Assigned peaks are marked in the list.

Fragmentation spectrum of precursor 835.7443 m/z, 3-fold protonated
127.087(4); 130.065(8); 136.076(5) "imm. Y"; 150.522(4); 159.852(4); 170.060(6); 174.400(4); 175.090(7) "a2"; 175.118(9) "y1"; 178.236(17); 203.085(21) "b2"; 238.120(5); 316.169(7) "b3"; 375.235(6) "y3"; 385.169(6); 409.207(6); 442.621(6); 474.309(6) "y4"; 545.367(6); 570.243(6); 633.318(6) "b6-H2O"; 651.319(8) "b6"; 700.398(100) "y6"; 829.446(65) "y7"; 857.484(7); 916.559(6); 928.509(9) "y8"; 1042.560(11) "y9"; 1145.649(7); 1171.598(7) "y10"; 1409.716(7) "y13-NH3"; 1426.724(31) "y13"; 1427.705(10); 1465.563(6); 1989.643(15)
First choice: AMLYTAVEEAPSAENVEPEVLSR (99%)
Modifications: none
Elemental formula: C108H173N27O39S
Theoretical neutral mass: 2504.2105 Da
Error: +0.2 ppm
Matched intensity: 69%
Order not fixed by the main ion series: A1-M2, Y4-A6, V7-A10, P11-A13, P18-E19, L21-S22

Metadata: The study covers Spodoptera frugiperda and Trichoplusia ni. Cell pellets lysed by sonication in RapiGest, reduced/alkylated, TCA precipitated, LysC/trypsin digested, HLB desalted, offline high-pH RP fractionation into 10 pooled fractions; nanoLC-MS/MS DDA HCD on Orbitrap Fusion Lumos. The sample: strain: High Five; material: cells; extract: tryptic peptides, high pH reversed-phase prefractionated; method: MaxQuant Andromeda peak list, HCD FTMS. The sample was digested using trypsin. Fragment peaks have been charge-reduced to 1+ wherever their charge could be determined.